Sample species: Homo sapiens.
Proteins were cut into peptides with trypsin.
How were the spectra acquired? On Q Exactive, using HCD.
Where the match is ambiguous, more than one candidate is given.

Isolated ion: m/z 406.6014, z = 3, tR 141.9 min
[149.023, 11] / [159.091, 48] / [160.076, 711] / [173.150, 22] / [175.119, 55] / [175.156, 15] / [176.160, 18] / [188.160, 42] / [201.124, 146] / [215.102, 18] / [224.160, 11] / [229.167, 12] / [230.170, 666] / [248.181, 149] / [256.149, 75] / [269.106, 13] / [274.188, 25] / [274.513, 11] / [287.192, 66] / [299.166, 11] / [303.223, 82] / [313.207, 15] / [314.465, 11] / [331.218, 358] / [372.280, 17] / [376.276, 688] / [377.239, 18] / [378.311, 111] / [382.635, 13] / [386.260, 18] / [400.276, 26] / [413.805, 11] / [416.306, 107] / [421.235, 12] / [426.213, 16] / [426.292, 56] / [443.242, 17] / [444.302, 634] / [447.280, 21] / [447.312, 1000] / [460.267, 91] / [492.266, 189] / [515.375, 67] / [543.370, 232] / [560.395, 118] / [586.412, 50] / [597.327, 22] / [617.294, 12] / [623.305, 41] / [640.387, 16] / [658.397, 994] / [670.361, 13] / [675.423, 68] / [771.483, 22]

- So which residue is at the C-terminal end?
  It is lysine (K).

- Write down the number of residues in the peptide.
  The peptide is 7 residues long.

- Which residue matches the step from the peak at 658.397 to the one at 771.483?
  A gap of 113.086 fits leucine or isoleucine (L/I), residue mass 113.084.

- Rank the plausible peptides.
  (tmt)-TLVDIAK(tmt) [85%] / (tmt)-TLVDLAK(tmt) [10%]
These differ only by I and L, which have the same mass.

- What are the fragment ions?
  215.102: internal-VD
224.160: y2 2+
230.170: cleaved tag
303.223: a1
331.218: b1
376.276: y1
416.306: a2
426.292: b2-H2O
444.302: b2
447.312: y2
515.375: a3
543.370: b3
560.395: y3
640.387: b4-H2O
658.397: b4
675.423: y4
771.483: b5

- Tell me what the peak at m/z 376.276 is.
  The peak at m/z 376.276 belongs to y1, i.e. the last residue (K), charge 1+.

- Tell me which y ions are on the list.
  y1, y2, y3 and y4.

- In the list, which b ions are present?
  b1, b2, b3, b4 and b5.